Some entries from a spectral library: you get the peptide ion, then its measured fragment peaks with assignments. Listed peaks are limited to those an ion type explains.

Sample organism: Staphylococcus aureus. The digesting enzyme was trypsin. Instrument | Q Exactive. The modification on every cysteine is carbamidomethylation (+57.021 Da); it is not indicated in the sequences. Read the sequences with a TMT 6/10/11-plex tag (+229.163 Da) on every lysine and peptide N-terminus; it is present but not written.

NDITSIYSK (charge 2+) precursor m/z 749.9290
(136.076 3.27) <Y immonium>
(230.170 64.60) <tag ion>
(316.218 6.77) <a1>
(344.213 18.03) <b1>
(376.275 23.40) <y1>
(459.239 100.00) <b2>
(463.307 31.32) <y2>
(544.329 6.09) <a3>
(572.323 28.66) <b3>
(626.370 45.90) <y3>
(645.376 2.73) <a4>
(655.360 2.90) <b4-H2O>
(673.371 22.62) <b4>
(732.409 6.22) <a5>
(739.454 14.33) <y4>
(742.392 13.98) <b5-H2O>
(760.402 32.10) <b5>
(826.486 27.59) <y5>
(855.476 15.39) <b6-H2O>
(927.534 33.69) <y6>
(1008.555 3.12) <a7>
(1036.550 18.79) <b7>
(1040.617 26.98) <y7>
(1123.583 7.11) <b8>
(1155.645 11.05) <y8>
Certainty: firm, 99%

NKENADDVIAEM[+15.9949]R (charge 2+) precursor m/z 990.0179
(175.119 26.22) <y1>
(230.170 30.57) <tag ion>
(258.156 44.25) <y2-CH4SO>
(322.154 13.11) <y2>
(344.213 8.54) <b1>
(565.814 7.78) <b6 2+>
(670.388 56.56) <y6-CH4SO>
(672.861 33.51) <b8 2+>
(701.471 9.16) <b2>
(734.387 10.83) <y6>
(764.922 22.47) <b10 2+>
(785.415 41.13) <y7-CH4SO>
(830.514 16.17) <b3>
(1085.523 13.31) <y10-CH4SO>
(1130.621 41.43) <b6>
(1214.564 7.76) <y11-CH4SO>
(1245.647 100.00) <b7>
(1344.716 14.33) <b8>
(1457.799 43.64) <b9>
(1528.840 11.74) <b10>
(1657.880 41.94) <b11>
Certainty: firm, 99%

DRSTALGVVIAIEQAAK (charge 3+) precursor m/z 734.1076
(101.071 3.10) <Q immonium>
(157.133 5.50) <int. AL-CO>
(185.128 5.22) <int. AL>
(230.170 12.11) <tag ion>
(240.098 4.27) <int. EQ-H2O>
(243.134 2.96) <int. IE>
(258.108 2.76) <int. EQ>
(376.275 26.39) <y1>
(447.313 38.55) <y2>
(518.350 37.67) <y3>
(628.398 6.88) <y4-H2O>
(629.381 10.96) <y4-NH3>
(646.408 24.99) <y4>
(757.439 6.90) <y5-H2O>
(775.451 30.69) <y5>
(845.503 2.50) <a6>
(873.499 3.40) <b6>
(888.534 15.20) <y6>
(913.494 3.71) <b7-NH3>
(930.520 23.85) <b7>
(959.572 15.03) <y7>
(1001.594 27.66) <a8>
(1029.589 63.53) <b8>
(1072.656 5.04) <y8>
(1100.662 20.51) <p 2+>
(1128.657 100.00) <b9>
(1213.746 8.90) <a10>
(1241.741 48.85) <b10>
(1284.783 6.34) <a11>
(1312.778 58.98) <b11>
(1397.868 3.59) <a12>
(1425.862 6.55) <b12>
(1554.905 7.77) <b13>
(1682.963 2.59) <b14>
Certainty: firm, 99%